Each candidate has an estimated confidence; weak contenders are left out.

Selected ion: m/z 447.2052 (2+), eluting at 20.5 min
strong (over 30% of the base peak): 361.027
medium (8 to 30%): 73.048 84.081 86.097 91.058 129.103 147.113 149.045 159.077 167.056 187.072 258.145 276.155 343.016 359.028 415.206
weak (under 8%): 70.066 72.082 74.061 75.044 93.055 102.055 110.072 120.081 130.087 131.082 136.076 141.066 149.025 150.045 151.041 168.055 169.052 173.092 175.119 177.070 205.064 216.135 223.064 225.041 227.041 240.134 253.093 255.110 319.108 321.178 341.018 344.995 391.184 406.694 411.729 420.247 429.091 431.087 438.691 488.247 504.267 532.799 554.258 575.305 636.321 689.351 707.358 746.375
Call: M(ox)GNALDEK (secure)
PTMs: oxidation on M1
Mass error: -0.2 ppm
Intensity explained: 30%
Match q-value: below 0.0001
Source protein: Uncharacterized protein (Esi_0015_0135, D8LFM2)
Residues: 406-413
Measured neutral mass: 892.396 Da
Order not fixed by the main ion series: none
Fragment assignments:
  84.08 immonium K-NH3
  86.10 immonium L/I
  102.06 immonium E
  129.10 y1-H2O
  130.09 y1-NH3
  141.07 b2-CH4SO
  147.11 y1
  177.07 a2
  205.06 b2
  255.11 b3-CH4SO
  258.15 y2-H2O
  276.16 y2
  319.11 b3
  391.18 y3
  415.21 p-CH4SO++
  438.69 p-NH3++
  504.27 y4
  554.26 b6-CH4SO
  575.31 y5
  689.35 y6
  746.38 y7
Another precursor seems to contribute: DAASEVSSK (2+, m/z 447.21): b2 187.07, y3 321.18, y4 420.25, y6 636.32, y7 707.36

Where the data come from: The sample was prepared from Ectocarpus siliculosus. Sample conditions: strain: Ec32; material: histones from isolated nuclei; extract: acid-extracted histones, SDS-PAGE gel band, protease digest. The proteins were cleaved with trypsin. Fragmentation: HCD; instrument: Q Exactive HF-X.